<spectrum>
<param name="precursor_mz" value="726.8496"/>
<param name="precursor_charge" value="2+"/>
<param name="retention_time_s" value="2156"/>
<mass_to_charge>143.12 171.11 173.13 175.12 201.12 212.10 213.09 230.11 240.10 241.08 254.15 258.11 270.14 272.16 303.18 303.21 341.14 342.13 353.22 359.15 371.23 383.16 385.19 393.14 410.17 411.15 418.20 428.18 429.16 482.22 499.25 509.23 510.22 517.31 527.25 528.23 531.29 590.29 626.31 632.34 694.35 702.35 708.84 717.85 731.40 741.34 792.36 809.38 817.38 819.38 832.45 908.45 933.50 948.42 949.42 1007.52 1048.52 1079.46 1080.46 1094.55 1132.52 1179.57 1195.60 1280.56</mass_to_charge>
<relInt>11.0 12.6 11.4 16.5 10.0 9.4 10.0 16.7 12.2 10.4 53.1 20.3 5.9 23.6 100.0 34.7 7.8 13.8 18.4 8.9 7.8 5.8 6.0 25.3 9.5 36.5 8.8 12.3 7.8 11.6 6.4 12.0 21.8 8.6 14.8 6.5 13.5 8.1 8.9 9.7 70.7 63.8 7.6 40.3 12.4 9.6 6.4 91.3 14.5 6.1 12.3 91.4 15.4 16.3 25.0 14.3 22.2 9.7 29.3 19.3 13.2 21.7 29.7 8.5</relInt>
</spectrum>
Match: QETSVVN[+0.9840]YIDQR
Confidence: secure, 99%
Next best: none
Modified residues: deamidation on N7 | Elemental formula: C61H97N17O24 | Theoretical neutral mass: 1451.6892 Da | Matched intensity: 51% | From protein: Proton-activated chloride channel (PACC1, Q9H813) | Species: Homo sapiens | Precursor neutral mass: 1451.685 Da | Stretches of unproven order: Q1-E2, I9-D10
Assignments: 175.12 [y1]; 303.18 [y2]; 531.29 [y4]; 694.35 [y5]; 809.38 [y6]; 908.45 [y7]; 1007.52 [y8]; 1094.55 [y9]; 1195.60 [y10]; 258.11 [b2]; 359.15 [b3]; 792.36 [y6-NH3]; 240.10 [b2-H2O]; 241.08 [b2-NH3]; 341.14 [b3-H2O]; 342.13 [b3-NH3]; 428.18 [b4-H2O]; 429.16 [b4-NH3]; 527.25 [b5-H2O]; 528.23 [b5-NH3]; 626.31 [b6-H2O]; 741.34 [b7-H2O]; 1132.52 [b10-H2O]; 230.11 [a2]; 717.85 [precursor-H2O^2]

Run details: Species: Homo sapiens. Cleavage enzyme: trypsin. MS2 fragmentation method: HCD.